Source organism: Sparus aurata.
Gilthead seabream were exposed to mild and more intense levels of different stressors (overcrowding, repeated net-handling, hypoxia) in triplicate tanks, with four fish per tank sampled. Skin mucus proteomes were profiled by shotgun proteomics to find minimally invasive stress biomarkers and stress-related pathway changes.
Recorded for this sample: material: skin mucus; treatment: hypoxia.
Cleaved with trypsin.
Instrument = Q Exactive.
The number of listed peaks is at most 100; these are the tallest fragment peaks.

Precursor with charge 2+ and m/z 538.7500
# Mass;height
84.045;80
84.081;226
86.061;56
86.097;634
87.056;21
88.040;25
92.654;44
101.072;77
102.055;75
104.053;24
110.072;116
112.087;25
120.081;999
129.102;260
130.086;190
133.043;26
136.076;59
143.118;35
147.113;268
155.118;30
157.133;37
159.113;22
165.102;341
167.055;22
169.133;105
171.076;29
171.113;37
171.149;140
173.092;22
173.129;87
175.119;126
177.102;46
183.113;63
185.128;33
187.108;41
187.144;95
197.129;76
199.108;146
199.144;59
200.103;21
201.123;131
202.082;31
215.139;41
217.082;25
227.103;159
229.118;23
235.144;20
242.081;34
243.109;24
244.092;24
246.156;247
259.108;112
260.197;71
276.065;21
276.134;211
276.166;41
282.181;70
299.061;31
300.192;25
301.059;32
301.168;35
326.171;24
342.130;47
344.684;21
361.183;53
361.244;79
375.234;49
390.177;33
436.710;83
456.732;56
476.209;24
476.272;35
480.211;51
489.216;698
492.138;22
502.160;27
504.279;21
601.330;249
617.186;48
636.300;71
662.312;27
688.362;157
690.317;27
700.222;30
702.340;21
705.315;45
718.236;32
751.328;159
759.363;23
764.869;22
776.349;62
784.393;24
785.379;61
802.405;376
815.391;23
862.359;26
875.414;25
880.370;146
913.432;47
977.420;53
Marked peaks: 147.113 -> y_1, 260.197 -> y_2, 361.244 -> y_3, 476.272 -> y_4, 636.300 -> y_5, 751.328 -> y_6, 880.370 -> y_7, 977.420 -> y_8, 489.216 -> y_8++, 197.129 -> b_2, 326.171 -> b_3, 129.102 -> y_1-H2O, 130.086 -> y_1-NH3, 862.359 -> y_7-H2O, 480.211 -> y_8-H2O++, 169.133 -> a_2, 342.130 -> PED internal, 492.138 -> DC[Carbamidomethyl]DT internal, 502.160 -> PEDC[Carbamidomethyl] internal, 617.186 -> PEDC[Carbamidomethyl]D internal, 718.236 -> PEDC[Carbamidomethyl]DT internal, 84.045 -> imm. E-H2O, 84.081 -> imm. K-NH3, 86.097 -> imm. L/I, 88.040 -> imm. D, 102.055 -> imm. E, 133.043 -> imm. C(cam)
Rank 1: VPEDC[Carbamidomethyl]DTLK (confidence 0.99)
Mods: carbamidomethylation on C5
Formula: C44H73N11O18S
Bonds covered: 8 of 8
From protein: Saxitoxin and tetrodotoxin-binding protein 1-like (LOC115577674, A0A671UWA6)
Organism: Sparus aurata
Precursor neutral mass: 1075.485 Da
Specificity: one end was not made by the enzyme
Order not fixed by the main ion series: none